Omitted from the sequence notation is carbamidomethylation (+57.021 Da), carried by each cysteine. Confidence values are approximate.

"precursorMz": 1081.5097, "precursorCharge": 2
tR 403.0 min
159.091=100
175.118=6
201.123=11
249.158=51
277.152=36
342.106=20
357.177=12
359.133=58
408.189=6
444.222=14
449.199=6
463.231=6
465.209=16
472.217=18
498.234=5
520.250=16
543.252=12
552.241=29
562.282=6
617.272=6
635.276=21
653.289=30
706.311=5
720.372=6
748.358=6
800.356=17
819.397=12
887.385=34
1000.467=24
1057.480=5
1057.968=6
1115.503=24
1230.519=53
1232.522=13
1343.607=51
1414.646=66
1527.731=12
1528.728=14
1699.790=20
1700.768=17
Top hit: YLWGDIAIDDISFTSGCTK
Certainty: 0.99
PTMs: only the fixed ones
Formula: C97H144N22O32S
Precursor error: +0.5 ppm
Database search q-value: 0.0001
Observed mass: 2161.005 Da
Order taken from the database: Y1-L2, C17-K19
Matched peaks:
mz,ion
408.189,y3
465.209,y4
552.241,y5
653.289,y6
800.356,y7
887.385,y8
1000.467,y9
1115.503,y10
1230.519,y11
1343.607,y12
1414.646,y13
1527.731,y14
1699.790,y16
277.152,b2
463.231,b3
520.250,b4
635.276,b5
748.358,b6
819.397,b7
617.272,b5-H2O
249.158,a2
201.123,internal IS
357.177,internal GDIA
359.133,internal WGD
472.217,internal LWGD
159.091,immonium W
1528.728,y14 iso1

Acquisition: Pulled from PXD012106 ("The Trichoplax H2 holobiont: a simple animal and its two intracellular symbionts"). Derived from Trichoplax sp. H2. Sample conditions: material: whole animals. The digesting enzyme was trypsin. The spectra come from Q Exactive, and fragmentation was by HCD.